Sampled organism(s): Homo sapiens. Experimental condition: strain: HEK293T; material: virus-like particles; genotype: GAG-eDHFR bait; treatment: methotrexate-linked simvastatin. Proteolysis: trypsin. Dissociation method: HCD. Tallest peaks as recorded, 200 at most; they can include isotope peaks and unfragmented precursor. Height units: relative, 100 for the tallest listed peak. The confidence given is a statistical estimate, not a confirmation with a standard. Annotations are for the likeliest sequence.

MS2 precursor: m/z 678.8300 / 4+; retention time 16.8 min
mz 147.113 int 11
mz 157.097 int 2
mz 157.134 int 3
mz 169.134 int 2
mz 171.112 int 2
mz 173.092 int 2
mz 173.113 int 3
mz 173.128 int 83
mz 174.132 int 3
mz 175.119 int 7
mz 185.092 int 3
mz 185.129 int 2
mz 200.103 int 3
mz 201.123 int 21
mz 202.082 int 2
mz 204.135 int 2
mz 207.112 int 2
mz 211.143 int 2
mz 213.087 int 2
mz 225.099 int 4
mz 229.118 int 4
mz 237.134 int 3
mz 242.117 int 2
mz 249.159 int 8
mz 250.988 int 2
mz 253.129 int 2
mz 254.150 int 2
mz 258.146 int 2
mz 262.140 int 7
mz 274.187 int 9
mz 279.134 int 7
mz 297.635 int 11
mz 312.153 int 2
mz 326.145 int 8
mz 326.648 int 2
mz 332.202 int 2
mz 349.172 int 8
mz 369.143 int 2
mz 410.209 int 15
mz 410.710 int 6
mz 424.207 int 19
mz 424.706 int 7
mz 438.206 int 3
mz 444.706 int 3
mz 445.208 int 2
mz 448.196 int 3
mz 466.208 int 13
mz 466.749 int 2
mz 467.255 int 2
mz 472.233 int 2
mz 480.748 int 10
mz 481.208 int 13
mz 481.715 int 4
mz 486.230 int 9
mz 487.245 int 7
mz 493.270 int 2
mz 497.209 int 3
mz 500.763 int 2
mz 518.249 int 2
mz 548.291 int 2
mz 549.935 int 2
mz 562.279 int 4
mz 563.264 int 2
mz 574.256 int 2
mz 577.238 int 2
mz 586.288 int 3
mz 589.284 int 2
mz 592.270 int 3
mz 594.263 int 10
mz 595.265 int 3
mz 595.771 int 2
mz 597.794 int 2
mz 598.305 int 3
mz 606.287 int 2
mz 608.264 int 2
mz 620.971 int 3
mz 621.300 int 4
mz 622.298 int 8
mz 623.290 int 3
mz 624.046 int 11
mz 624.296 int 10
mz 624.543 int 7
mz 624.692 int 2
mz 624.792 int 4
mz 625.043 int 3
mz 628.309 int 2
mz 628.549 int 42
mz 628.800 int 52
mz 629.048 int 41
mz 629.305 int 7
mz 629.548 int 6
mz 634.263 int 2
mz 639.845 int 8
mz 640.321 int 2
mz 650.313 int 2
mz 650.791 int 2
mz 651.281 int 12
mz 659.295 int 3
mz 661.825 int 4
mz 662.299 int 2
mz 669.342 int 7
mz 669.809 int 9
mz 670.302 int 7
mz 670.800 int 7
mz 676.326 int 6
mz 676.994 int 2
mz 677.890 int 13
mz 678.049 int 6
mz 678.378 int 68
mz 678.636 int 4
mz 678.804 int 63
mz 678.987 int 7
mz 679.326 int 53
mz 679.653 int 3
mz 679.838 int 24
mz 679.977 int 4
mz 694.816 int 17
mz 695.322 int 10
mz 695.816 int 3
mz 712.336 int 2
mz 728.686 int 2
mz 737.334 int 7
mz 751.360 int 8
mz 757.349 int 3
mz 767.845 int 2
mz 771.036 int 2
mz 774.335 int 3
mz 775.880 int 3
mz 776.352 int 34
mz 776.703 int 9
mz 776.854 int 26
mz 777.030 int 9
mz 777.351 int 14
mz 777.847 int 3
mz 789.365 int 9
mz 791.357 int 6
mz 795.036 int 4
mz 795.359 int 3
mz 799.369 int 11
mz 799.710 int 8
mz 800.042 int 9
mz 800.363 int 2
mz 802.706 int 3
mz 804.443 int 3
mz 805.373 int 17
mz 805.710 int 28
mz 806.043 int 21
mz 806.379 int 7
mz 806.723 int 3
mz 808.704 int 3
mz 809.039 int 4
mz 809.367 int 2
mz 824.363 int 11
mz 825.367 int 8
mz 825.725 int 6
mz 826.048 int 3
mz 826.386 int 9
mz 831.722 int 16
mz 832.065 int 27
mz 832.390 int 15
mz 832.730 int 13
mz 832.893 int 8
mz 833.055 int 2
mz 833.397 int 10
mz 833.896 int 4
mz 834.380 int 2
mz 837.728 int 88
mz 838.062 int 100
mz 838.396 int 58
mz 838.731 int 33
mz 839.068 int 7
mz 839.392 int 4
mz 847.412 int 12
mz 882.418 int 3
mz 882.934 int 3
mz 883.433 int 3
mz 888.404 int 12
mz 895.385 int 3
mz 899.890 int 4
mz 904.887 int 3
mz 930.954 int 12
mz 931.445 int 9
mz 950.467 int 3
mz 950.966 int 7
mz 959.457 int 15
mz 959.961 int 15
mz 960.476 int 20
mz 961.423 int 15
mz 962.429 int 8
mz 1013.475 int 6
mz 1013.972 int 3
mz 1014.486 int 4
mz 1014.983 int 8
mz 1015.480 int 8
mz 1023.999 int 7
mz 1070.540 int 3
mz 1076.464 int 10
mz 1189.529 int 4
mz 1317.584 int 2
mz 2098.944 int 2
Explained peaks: 147.113: y1 +K; 262.140: y2 +D; 349.172: y3 +S; 486.230: y4 +H; 623.290: y5 +H; 312.153: y5++; 737.334: y7 +GG; 824.363: y8 +S; 961.423: y9 +H; 481.208: y9++; 1076.464: y10 +D; 1189.529: y11 +L; 1317.584: y12 +Q; 659.295: y12++; 694.816: y13++ +A; 776.352: y14++ +Y; 882.418: y16++ +VI; 930.954: y17++ +P; 620.971: y17+++; 959.457: y18++ +G; 757.349: y21+++ +SHQ; 805.373: y23+++ +SG; 837.728: y24+++ +P; 628.549: y24++++; 201.123: b2 +SL; 662.299: y6-H2O; 650.791: y12-NH3++; 767.845: y14-NH3++; 950.467: y18-H2O++; 950.966: y18-NH3++; 1014.983: y19-NH3++; 834.380: b9-NH3; 466.208: b10-NH3++; 173.128: a2; 157.097: PS-CO internal; 185.092: PS internal; 200.103: AQ internal; 202.082: SGG internal; 211.143: LP internal; 225.099: SH internal; 229.118: LD internal; 254.150: GPV internal; 594.263: PSGSHQ internal; 174.132: a2 isotope; 595.265: PSGSHQ internal isotope; 621.300: y17+++ isotope; 624.296: y5 isotope; 628.800: y24++++ isotope; 629.048: y24++++ 2nd isotope; 695.322: y13++ isotope; 776.854: y14++ isotope; 777.351: y14++ 2nd isotope; 777.847: y14++ 3rd isotope; 805.710: y23+++ isotope; 806.043: y23+++ 2nd isotope; 806.379: y23+++ 3rd isotope; 825.367: y8 isotope; 838.062: y24+++ isotope; 838.396: y24+++ 2nd isotope; 838.731: y24+++ 3rd isotope; 959.961: y18++ isotope; 962.429: y9 isotope; 1015.480: y19-NH3++ isotope
First choice: SLPSGSHQGPVIYAQLDHSGGHHSDK at M+1 - 0.85; else something else - 0.15
Modified residues: none
Theoretical neutral mass: 2710.2848 Da
Backbone bonds with an ion: 19 of 25
Protein: Myelin protein zero-like protein 1 (MPZL1, O95297)
Location: 229-254
Organism: Homo sapiens
Residues whose order the peaks leave open: S1-L2, S4-G5, S6-Q8, V11-I12